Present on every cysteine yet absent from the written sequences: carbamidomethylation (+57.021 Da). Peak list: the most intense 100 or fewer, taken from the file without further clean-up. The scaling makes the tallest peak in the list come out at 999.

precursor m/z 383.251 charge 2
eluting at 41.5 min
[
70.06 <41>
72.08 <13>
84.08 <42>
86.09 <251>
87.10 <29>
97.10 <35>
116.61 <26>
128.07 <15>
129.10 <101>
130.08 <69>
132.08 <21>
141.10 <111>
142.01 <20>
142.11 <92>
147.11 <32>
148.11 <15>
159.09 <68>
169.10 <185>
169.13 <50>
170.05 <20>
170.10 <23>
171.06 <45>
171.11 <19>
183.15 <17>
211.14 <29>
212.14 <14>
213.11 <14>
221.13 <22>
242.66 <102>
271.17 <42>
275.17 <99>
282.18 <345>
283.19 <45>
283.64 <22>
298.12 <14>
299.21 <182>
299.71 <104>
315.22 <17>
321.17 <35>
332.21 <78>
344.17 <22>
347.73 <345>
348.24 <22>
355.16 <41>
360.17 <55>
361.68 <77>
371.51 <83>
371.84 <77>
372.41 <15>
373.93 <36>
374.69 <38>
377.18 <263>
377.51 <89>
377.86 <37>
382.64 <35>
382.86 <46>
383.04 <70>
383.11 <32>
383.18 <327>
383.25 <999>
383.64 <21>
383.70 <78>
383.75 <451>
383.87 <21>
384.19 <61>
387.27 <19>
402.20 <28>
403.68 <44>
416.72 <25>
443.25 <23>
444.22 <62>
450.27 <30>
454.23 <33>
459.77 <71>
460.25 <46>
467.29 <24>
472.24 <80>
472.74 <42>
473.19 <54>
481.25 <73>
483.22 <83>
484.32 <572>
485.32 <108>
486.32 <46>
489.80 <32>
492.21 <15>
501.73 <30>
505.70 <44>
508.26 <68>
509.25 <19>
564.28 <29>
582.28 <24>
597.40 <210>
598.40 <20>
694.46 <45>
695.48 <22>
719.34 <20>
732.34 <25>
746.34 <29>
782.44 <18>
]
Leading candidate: APLPVIR 0.65; alternatively PALPVLR 0.15; alternatively other 0.20
Neutral mass: 764.487 Da
Marked peaks for the first candidate:
72.08 immonium V
86.09 immonium L/I
87.10 immonium L/I M+1
141.10 a2
169.10 b2
183.15 int(PL-CO)
211.14 int(PL)
271.17 y2-NH3
282.18 b3
299.21 y5²⁺
299.71 y5²⁺ M+1
347.73 y6²⁺
383.25 p²⁺
383.75 p²⁺ M+1
387.27 y3
467.29 y4-NH3
484.32 y4
597.40 y5
598.40 y5 M+1
694.46 y6

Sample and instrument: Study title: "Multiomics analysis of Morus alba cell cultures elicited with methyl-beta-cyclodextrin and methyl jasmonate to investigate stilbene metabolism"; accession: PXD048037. The sample was taken from Morus alba. Conditions of this sample: material: suspension culture cells; extract: total protein, phenol extraction, tryptic digest. Proteins were proteolysed with trypsin. The instrument was 6550 iFunnel Q-TOF LC/MS, and the fragmentation method was CID.